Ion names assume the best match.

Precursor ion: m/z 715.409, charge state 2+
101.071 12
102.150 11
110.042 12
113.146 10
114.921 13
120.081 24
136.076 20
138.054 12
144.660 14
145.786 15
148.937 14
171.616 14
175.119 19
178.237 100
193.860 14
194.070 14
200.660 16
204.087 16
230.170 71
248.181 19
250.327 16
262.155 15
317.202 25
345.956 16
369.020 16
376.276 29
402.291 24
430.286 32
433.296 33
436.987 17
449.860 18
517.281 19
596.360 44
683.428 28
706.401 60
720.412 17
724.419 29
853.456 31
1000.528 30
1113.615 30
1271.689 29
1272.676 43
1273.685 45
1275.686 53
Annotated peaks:
- 376.276: y1 +K[TMT6plex]
- 433.296: y2 +G
- 596.360: y3 +Y
- 724.419: y4 +Q
- 853.456: y5 +E
- 1000.528: y6 +F
- 1113.615: y7 +L
- 317.202: b1 +[TMT6plex]-S
- 430.286: b2 +L
- 706.401: b4 +FE
- 402.291: a2
- 101.071: Imm-Q
- 120.081: Imm-F
- 136.076: Imm-Y
- 230.170: cleaved tag
Proposed sequence: [TMT6plex]-SLFEQYGK[TMT6plex] - very high
Chemical formula: C61[13C]8H106N12[15N]2O18; Cleavages seen: 7 of 7; Measured neutral mass: 1428.803 Da; Residues the ladder does not order: none

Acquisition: Species of origin: Felis catus. Proteins were proteolysed with trypsin. Source instrument: Orbitrap Fusion Lumos.